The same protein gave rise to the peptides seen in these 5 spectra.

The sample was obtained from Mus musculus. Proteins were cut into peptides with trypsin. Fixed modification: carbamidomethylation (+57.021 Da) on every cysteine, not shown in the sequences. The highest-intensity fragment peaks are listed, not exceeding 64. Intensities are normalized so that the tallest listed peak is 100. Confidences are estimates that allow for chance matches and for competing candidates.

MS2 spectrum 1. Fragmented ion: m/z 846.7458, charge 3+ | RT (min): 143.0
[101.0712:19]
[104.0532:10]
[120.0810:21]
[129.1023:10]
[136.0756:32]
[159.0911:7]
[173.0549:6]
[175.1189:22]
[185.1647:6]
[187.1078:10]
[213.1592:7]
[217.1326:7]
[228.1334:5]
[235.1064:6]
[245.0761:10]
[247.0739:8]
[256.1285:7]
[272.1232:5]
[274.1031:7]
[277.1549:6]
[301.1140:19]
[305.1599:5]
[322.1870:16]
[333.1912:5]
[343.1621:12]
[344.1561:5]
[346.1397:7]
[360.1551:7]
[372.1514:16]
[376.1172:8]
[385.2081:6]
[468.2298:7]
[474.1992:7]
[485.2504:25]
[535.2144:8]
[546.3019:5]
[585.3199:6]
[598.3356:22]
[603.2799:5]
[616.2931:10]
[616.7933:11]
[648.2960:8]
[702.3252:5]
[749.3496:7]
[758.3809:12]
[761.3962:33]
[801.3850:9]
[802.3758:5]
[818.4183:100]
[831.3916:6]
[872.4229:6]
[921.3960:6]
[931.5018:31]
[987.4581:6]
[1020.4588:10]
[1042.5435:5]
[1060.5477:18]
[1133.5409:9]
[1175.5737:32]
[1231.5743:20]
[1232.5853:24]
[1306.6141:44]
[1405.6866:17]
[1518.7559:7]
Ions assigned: {"y1": 175.1189, "y2": 322.1870, "y3": 485.2504, "y4": 598.3356, "y5": 761.3962, "y6": 818.4183, "y7": 931.5018, "y8": 1060.5477, "y9": 1175.5737, "y10": 1306.6141, "y11": 1405.6866, "y12": 1518.7559, "b2": 173.0549, "b3": 301.1140, "b4": 372.1514, "b5": 535.2144, "b6": 648.2960, "b7": 749.3496, "b9": 921.3960, "b10": 1020.4588, "b11": 1133.5409, "y2-NH3": 305.1599, "y3-NH3": 468.2298, "y6-NH3": 801.3850, "y8-H2O": 1042.5435, "y21-NH3²⁺": 1232.5853, "a4": 344.1561, "internal VL-CO": 185.1647, "internal VL": 213.1592, "internal AY": 235.1064, "internal DE": 245.0761, "internal MD": 247.0739, "internal GDV": 272.1232, "internal TGD": 274.1031, "internal YL": 277.1549, "internal MDE": 376.1172, "internal GDVL": 385.2081, "Imm-Q": 101.0712, "Imm-M": 104.0532, "Imm-F": 120.0810, "Imm-Y": 136.0756}
Rank 1: GDQAYLTGDVLVMDELGYLYFR
Certainty: secure
Next best: none

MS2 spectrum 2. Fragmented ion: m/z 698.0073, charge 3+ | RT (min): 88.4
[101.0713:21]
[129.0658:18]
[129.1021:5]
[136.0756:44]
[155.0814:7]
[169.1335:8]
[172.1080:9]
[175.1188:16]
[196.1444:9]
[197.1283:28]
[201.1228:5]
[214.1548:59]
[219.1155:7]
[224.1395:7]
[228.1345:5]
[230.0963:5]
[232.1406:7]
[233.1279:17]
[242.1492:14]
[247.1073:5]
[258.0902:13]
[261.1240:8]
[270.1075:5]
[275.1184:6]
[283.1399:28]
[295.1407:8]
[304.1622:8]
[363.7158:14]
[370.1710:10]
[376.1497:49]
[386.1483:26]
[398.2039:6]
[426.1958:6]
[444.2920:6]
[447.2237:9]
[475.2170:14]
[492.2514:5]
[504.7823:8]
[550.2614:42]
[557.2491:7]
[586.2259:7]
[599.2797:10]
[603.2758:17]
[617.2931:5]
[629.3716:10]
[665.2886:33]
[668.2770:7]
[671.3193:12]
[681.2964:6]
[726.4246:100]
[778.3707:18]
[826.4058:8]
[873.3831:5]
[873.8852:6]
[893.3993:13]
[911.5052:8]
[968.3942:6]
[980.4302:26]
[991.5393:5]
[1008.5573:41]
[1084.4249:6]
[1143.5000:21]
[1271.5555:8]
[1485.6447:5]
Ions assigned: {"y1": 175.1188, "y2": 232.1406, "y4": 444.2920, "y6": 629.3716, "y7": 726.4246, "y7²⁺": 363.7158, "y9": 911.5052, "y10": 1008.5573, "y10²⁺": 504.7823, "b2": 155.0814, "b3": 270.1075, "b5": 426.1958, "b6": 586.2259, "y10-NH3": 991.5393, "b7-H2O": 681.2964, "a5": 398.2039, "internal QPG": 283.1399, "internal PCQ": 386.1483, "internal PCQPGQ": 668.2770, "Imm-Q": 101.0713}
Rank 1: GPDGVCIPCQPGQPGQLVGR
Certainty: secure
Next best: none

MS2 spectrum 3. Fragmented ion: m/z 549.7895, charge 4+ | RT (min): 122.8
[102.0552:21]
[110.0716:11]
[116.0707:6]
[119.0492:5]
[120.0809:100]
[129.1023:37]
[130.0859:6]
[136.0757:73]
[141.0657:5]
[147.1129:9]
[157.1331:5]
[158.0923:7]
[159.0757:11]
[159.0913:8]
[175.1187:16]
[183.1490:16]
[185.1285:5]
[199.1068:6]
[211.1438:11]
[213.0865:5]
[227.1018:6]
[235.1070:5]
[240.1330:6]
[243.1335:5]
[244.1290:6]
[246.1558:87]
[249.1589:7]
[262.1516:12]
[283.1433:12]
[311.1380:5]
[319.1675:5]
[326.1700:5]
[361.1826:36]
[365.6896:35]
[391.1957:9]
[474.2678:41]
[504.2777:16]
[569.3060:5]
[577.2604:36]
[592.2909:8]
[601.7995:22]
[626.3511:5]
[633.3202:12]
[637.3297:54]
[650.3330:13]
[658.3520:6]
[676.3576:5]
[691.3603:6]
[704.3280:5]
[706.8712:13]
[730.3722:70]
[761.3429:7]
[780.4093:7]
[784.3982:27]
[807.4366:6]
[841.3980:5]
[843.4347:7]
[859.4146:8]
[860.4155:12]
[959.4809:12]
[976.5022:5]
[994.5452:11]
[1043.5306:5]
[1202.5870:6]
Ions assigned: {"y1": 175.1187, "y2": 246.1558, "y3": 361.1826, "y4": 474.2678, "y5": 637.3297, "y5²⁺": 319.1675, "y6": 784.3982, "y8": 994.5452, "b5": 577.2604, "b7": 761.3429, "b8": 860.4155, "b9": 959.4809, "b11²⁺": 601.7995, "b12²⁺": 650.3330, "b13²⁺": 706.8712, "b14²⁺": 780.4093, "y1-NH3": 158.0923, "b2-H2O": 240.1330, "internal PL-CO": 183.1490, "internal PL": 211.1438, "internal DP": 213.0865, "internal KD": 244.1290, "internal FY-CO": 283.1433, "internal FY": 311.1380, "internal DPL": 326.1700, "internal PSVVKD": 626.3511, "Imm-E": 102.0552, "Imm-F": 120.0809, "Imm-Y": 136.0757}
Rank 1: KEGFDPSVVKDPLFYLDAR
Certainty: secure
Next best: none

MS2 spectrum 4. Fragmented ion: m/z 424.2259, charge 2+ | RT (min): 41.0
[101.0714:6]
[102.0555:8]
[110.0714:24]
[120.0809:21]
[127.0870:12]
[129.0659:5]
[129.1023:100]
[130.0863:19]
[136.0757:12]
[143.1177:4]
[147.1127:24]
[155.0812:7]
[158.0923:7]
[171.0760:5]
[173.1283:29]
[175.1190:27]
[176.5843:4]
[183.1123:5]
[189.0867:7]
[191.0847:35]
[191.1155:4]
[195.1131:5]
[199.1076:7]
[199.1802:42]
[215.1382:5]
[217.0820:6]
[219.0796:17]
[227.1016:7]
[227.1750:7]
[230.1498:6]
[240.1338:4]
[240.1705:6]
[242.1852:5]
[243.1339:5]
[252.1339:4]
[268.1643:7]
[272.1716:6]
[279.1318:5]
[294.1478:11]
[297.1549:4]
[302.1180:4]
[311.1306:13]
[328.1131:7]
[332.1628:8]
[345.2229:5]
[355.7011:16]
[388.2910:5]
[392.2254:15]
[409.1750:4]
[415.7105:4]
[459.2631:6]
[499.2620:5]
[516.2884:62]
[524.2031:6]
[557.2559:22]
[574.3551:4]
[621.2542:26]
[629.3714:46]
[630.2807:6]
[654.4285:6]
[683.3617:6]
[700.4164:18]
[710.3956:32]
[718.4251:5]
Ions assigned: {"y1": 175.1190, "y3": 345.2229, "y4": 459.2631, "y5": 516.2884, "y6": 629.3714, "y7": 700.4164, "b2": 219.0796, "b3": 332.1628, "y1-NH3": 158.0923, "y5-NH3": 499.2620, "b2-CH4SO": 155.0812, "b3-CH4SO": 268.1643, "a2": 191.0847, "parent-CH4SO²⁺": 392.2254, "parent-NH3²⁺": 415.7105}
Rank 1: M[Oxidation]ALGNGLR
Certainty: secure
Next best: none

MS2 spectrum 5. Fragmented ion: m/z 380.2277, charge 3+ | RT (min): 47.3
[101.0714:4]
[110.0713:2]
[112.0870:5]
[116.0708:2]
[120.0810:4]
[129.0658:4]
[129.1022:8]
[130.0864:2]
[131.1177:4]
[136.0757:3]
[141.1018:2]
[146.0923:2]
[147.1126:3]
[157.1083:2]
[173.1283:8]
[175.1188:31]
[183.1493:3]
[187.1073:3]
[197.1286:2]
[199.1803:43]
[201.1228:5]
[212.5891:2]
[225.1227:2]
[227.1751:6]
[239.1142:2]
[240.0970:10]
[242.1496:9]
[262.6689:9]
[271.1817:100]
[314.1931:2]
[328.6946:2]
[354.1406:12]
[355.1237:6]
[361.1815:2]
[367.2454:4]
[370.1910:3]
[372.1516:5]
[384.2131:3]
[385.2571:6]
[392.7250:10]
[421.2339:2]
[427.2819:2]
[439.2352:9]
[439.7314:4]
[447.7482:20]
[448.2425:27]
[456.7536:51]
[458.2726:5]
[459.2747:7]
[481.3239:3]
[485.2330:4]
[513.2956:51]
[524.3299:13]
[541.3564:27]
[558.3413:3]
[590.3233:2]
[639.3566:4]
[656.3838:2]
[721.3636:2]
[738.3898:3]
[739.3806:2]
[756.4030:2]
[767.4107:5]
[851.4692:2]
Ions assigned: {"y1": 175.1188, "y4": 541.3564, "y4²⁺": 271.1817, "y5": 656.3838, "y5²⁺": 328.6946, "y6²⁺": 392.7250, "y7²⁺": 456.7536, "y8²⁺": 513.2956, "b2": 227.1751, "y1-H2O": 157.1083, "y2-NH3": 314.1931, "y3-NH3": 427.2819, "y4-NH3": 524.3299, "y4-NH3²⁺": 262.6689, "y5-NH3": 639.3566, "y6-NH3": 767.4107, "y6-NH3²⁺": 384.2131, "y7-H2O²⁺": 447.7482, "y7-NH3²⁺": 448.2425, "a2": 199.1803, "internal IQ": 242.1496, "internal PLR": 367.2454, "internal QQD": 372.1516, "internal IQQD": 485.2330, "Imm-Q": 101.0714, "Imm-R-NH3": 112.0870}
Rank 1: IIQQDPLRR
Certainty: secure
Next best: none

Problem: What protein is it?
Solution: Long-chain fatty acid transport protein 4 (Slc27a4, Q91VE0).

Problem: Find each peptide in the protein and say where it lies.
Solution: MALGNGLR (357-364), GPDGVCIPCQPGQPGQLVGR (431-450), IIQQDPLRR (451-459), GDQAYLTGDVLVMDELGYLYFR (481-502), KEGFDPSVVKDPLFYLDAR (603-621).

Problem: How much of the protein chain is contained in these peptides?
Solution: That is 78 of 643 residues, so 12%.